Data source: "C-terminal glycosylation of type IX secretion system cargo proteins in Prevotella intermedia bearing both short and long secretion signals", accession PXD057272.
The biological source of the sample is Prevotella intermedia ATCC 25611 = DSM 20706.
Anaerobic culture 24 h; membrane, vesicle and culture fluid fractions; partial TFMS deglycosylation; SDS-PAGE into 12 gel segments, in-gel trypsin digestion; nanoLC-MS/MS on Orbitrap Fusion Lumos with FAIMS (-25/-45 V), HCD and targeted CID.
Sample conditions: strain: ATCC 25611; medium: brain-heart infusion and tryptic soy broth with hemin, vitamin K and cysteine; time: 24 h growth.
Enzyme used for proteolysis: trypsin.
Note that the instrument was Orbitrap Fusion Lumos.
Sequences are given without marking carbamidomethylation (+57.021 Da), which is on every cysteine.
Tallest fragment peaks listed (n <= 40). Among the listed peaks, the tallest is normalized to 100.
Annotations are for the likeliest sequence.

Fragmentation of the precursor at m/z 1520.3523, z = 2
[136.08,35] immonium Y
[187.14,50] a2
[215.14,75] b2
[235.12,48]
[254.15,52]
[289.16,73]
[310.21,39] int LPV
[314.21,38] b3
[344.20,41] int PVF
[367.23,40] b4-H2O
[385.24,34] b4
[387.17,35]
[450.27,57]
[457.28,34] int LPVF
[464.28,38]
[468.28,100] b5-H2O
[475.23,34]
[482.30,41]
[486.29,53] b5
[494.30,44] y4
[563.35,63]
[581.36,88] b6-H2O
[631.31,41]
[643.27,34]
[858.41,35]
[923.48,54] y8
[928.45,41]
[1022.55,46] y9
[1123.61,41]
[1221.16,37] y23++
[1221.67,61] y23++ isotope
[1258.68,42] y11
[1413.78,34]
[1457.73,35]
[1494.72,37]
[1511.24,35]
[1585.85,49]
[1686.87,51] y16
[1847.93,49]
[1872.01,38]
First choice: TLVATLPVFLNALTGNGVHVVTVNDYLAK
Certainty: probable, 90%
Modifications: none | Precursor mass error: +3.2 ppm | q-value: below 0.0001 | Source protein: Protein translocase subunit SecA (secA, A0A0T7APW0) | Protein positions: 199-227 | Organism: Prevotella intermedia | Measured neutral mass: 3038.690 Da